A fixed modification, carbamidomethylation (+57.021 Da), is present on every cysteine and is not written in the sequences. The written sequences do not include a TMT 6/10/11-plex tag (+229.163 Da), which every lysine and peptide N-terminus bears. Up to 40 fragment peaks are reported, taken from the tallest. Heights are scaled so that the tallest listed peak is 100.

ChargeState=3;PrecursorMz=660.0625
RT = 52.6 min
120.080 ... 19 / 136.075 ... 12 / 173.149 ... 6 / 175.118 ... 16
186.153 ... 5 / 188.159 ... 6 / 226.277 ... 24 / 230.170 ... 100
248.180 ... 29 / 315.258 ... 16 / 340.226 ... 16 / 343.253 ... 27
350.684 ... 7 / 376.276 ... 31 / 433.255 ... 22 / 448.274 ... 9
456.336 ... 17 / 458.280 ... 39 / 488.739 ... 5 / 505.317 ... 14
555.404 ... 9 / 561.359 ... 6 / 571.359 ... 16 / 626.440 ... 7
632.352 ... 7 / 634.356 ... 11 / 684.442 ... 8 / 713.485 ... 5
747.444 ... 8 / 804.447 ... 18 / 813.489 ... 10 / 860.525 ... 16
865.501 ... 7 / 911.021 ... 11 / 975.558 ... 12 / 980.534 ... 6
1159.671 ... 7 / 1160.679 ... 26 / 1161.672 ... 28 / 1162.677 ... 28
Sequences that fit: {"LIVASATLDADKFR": 0.99}
PTMs: only the fixed ones
Molecular formula: C84[13C]8H154N20[15N]2O25
Theoretical neutral mass: 1977.1665 Da
Error: -0.4 ppm
Matched intensity: 39%
Cleavages seen: 8 of 13
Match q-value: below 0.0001
From protein: Probable ATP-dependent RNA helicase DHX35 (DHX35, Q9H5Z1)
Protein's organism: Homo sapiens
Precursor neutral mass: 1977.166 Da
Residues whose order the peaks leave open: S5-L8, A10-D11, K12-F13
Annotated peaks:
* 230.17 = tag ion
* 343.25 = b1
* 433.26 = y5++
* 120.08 = immonium F
* 456.34 = b2
* 315.26 = a1
* 175.12 = y1
* 340.23 = y3++
* 555.40 = b3
* 626.44 = b4
* 865.50 = y5
* 980.53 = y6

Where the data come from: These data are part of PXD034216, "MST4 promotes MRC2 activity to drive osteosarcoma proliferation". The sample material stems from Homo sapiens. Experimental condition: strain: SaOS-2; material: osteosarcoma cells; tmt mix: MST4 overexpression and empty vector control, three replicates each. Proteolytic enzyme: trypsin. Fragmentation was carried out by HCD, with Orbitrap Fusion as the instrument.